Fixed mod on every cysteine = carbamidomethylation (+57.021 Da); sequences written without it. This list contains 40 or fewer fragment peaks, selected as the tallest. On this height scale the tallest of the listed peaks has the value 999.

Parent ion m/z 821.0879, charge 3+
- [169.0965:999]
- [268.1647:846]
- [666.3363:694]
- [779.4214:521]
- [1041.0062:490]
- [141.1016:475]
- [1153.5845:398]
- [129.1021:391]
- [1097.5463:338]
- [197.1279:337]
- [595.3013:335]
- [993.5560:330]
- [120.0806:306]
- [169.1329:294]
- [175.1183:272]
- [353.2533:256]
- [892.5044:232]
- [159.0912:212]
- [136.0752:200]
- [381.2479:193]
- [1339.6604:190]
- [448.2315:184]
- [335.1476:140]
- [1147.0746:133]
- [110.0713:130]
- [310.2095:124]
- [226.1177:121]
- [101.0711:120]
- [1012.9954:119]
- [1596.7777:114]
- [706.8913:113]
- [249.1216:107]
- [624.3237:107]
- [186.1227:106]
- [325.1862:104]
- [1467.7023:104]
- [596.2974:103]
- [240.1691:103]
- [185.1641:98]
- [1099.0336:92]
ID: APVIGGGGKQEQWCTLLAFLCR 0.99
PTMs: only the fixed ones
Elemental formula: C109H173N31O30S2
Calculated monoisotopic mass: 2460.2406 Da
Error: +0.5 ppm
Explained intensity: 82%
Species: Homo sapiens
Neutral mass: 2460.242 Da
Order not fixed by the main ion series: A1-P2, G5-Q12
Peaks accounted for:
m/z 101.0711: Imm-Q
m/z 120.0806: Imm-F
m/z 141.1016: a(2)
m/z 159.0912: Imm-W
m/z 169.0965: b(2)
m/z 169.1329: int. PV-CO
m/z 175.1183: y(1)
m/z 186.1227: int. GK
m/z 197.1279: int. PV
m/z 240.1691: a(3)
m/z 268.1647: b(3)
m/z 310.2095: int. PVI
m/z 335.1476: y(2)
m/z 353.2533: a(4)
m/z 381.2479: b(4)
m/z 448.2315: y(3)
m/z 595.3013: y(4)
m/z 666.3363: y(5)
m/z 779.4214: y(6)
m/z 892.5044: y(7)
m/z 993.5560: y(8)
m/z 1041.0062: y(18)++
m/z 1097.5463: y(19)++
m/z 1147.0746: y(20)++
m/z 1153.5845: y(9)
m/z 1339.6604: y(10)

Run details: Organism of origin: Homo sapiens. Recorded for this sample: material: ejaculated spermatozoa. Enzyme: trypsin. Ions fragmented via HCD.